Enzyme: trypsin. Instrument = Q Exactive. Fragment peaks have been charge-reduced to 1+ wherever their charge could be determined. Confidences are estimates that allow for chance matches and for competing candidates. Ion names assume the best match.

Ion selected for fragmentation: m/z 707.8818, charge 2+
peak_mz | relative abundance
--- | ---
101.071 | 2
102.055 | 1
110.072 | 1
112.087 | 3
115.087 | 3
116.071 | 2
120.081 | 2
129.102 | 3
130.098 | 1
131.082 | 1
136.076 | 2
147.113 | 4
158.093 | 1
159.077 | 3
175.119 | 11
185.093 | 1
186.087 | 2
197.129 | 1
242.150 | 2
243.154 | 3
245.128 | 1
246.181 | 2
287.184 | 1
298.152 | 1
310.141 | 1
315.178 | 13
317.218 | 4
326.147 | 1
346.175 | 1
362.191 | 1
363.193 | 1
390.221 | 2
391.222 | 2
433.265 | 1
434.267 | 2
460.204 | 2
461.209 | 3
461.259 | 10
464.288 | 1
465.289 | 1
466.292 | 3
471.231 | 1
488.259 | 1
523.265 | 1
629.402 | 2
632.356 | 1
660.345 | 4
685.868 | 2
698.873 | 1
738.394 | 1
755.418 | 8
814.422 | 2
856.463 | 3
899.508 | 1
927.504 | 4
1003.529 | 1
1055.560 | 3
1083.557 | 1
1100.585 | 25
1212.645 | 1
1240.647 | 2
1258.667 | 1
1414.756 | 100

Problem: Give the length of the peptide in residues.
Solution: The peptide is 13 residues long.

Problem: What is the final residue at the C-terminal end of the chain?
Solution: R, arginine.

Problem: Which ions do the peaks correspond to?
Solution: 1414.756: prec+; 1100.585: y10+; 315.178: b3+; 175.119: y1+; 755.418: y7+; 660.345: b6+; 927.504: b9+; 1055.560: b10+; 856.463: y8+; 159.077: b2+; 112.087: Imm-R-NH3; 120.081: Imm-F; 1240.647: b12+; 814.422: b8+; 101.071: Imm-Q; 131.082: a2+; 158.093: y1-NH3+; 1212.645: a12+; 738.394: y7-NH3+; 287.184: a3+; 346.175: int PFT; 899.508: a9+; 1083.557: y10-NH3+; 488.259: y4+; 298.152: b3-NH3+; 632.356: a6+; 1003.529: y9+; 698.873: prec-H2O++; 471.231: y4-NH3+

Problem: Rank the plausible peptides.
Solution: SARPFTPGLQGQR - secure